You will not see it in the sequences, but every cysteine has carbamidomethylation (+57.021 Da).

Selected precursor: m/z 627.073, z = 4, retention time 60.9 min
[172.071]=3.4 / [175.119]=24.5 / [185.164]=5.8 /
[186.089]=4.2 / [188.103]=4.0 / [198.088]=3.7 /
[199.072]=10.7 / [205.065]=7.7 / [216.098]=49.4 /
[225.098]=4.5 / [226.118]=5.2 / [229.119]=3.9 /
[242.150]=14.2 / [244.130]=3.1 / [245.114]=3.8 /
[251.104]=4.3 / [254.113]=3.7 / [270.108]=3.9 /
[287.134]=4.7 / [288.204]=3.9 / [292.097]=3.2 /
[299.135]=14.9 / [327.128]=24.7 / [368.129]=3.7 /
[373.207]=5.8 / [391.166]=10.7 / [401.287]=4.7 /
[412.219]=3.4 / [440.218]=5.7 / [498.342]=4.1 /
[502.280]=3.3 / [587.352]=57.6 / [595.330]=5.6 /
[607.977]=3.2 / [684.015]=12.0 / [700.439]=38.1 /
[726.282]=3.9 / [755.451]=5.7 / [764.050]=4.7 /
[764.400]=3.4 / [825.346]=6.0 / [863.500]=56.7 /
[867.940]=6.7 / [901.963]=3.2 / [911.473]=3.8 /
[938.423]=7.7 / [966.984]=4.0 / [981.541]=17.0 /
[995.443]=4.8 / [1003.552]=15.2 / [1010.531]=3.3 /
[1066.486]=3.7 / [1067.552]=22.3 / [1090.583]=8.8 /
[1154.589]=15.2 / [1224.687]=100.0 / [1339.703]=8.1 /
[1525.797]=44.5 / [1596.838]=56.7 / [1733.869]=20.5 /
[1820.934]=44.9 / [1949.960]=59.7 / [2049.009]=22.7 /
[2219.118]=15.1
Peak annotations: y1 +R 175.119; y2 +L 288.204; y3 +I 401.287; y4 +P 498.342; y6 +AW 755.451; y8 +PE 981.541; y10 +SR 1224.687; y11 +D 1339.703; y12 +W 1525.797; y13 +A 1596.838; y14 +H 1733.869; y15 +S 1820.934; y16 +E 1949.960; y17 +V 2049.009; y19 +GL 2219.118; y20+++ +A 764.050; b2 +TN 216.098; b3 +A 287.134; y15-H2O++ 901.963; y16-NH3++ 966.984; b2-H2O 198.088; b2-NH3 199.072; b3-NH3 270.108; b4-NH3 327.128; b5-NH3 440.218; a2 188.103; int. NA 186.089; int. SH 225.098; int. VE 229.119; int. AGL 242.150
Candidates:
  TNAGLVESHAWDSRPEAWPILR: confident
Chemical formula: C112H169N33O33
Calculated monoisotopic mass: 2504.2561 Da
Share of listed intensity explained: 62%
Bond coverage: 16 of 21
Organism: Sordaria macrospora
Neutral mass: 2504.263 Da
Probable co-eluting peptide: VSGM[Oxidation]YLGEILR, charge 2, m/z 627.33; its peaks: b3 244.130; b4 391.166; y5 587.352; y6 700.439; y7 863.500; y8 1010.531; y9 1067.552; y10 1154.589

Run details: Taxon: Sordaria macrospora. Sample conditions: strain: R19027 (wild type); genotype: wild type; genome: PRJNA391581; material: mycelium; time: 7 days; medium: BMM liquid medium; method: trypsin digestion, pH 8. Protein digestion was performed with trypsin.